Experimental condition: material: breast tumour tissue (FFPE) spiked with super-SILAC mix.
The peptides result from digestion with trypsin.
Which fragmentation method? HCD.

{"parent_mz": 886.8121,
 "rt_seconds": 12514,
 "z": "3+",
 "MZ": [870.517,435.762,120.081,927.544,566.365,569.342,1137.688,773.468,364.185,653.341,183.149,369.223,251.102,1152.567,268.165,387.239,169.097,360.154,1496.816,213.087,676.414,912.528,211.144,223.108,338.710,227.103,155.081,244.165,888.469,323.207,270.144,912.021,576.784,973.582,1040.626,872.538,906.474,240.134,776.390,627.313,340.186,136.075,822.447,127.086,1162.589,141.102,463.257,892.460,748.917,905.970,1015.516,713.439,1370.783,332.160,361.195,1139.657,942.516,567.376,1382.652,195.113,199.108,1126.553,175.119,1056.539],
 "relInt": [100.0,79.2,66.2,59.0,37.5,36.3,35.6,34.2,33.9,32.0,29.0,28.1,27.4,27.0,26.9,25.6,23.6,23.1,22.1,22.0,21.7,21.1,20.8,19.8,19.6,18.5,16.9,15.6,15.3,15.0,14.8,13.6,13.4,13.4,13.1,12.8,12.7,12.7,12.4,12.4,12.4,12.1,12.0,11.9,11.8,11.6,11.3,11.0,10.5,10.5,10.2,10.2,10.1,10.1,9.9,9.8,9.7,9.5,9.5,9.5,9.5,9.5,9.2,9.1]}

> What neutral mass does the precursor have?
Neutral mass: 2657.414 Da; formula: (m/z − 1.00728) × 3.

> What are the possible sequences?
SYLVAGANPAAFPDFPLGPPPPLPPR
Confidence: firm

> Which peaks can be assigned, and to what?
immonium F at 120.081, internal GP-CO at 127.086, immonium Y at 136.075, internal PA-CO at 141.102, internal GP at 155.081, internal PA at 169.097, y1 at 175.119, internal PL-CO at 183.149, internal PP at 195.113, internal PL at 211.144, internal PD at 213.087, a2 at 223.108, internal PAA at 240.134, b2 at 251.102, internal PLG at 268.165, y6(2+) at 338.710, internal FPD at 360.154, b3 at 364.185, y3 at 369.223, y7(2+) at 387.239, y8(2+) at 435.762, b4 at 463.257, y11(2+) at 569.342, internal PDFPLG at 627.313, y6 at 676.414, y14(2+) at 748.917, y7 at 773.468, b8 at 776.390, y15(2+) at 822.447, y8 at 870.517, y9 at 927.544, b11 at 1015.516, y10 at 1040.626, y11 at 1137.688, b12 at 1162.589, y14 at 1496.816

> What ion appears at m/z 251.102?
mz=251.102; ion=b2; description=the first 2 residues (SY), charge 1+

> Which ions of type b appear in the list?
b2, b3, b4, b8, b11 and b12.

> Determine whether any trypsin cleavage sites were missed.
It has none.

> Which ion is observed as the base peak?
The annotation at m/z 870.517 is y8, which stands for the last 8 residues (PPPPLPPR), charge 1+.